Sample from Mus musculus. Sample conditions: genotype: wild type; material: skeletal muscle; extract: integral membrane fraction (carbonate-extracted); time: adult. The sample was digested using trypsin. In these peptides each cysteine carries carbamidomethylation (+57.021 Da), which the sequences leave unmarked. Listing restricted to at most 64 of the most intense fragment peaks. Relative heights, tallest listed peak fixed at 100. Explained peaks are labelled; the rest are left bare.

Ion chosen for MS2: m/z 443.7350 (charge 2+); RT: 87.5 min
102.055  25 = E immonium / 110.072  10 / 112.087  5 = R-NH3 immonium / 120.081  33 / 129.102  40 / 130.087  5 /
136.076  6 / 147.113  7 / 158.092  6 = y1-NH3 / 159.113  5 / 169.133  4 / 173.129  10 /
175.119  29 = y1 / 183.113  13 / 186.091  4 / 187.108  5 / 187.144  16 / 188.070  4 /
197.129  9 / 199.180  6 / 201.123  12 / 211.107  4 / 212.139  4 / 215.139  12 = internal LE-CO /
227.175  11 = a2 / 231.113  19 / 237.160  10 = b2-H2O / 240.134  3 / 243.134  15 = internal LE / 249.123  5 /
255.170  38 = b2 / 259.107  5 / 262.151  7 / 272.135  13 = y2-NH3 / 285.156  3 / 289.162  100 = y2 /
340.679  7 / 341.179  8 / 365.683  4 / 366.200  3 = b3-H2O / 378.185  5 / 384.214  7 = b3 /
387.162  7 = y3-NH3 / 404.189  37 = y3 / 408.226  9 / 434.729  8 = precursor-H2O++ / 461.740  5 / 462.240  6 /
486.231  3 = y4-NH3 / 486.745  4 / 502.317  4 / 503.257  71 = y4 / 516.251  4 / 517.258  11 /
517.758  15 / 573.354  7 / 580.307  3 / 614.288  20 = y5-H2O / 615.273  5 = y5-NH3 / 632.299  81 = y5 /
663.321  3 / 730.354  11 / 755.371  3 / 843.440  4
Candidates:
#1 (fo)-LLEVDNR: 75%
#2 none of these: 25%
Neutral mass: 885.455 Da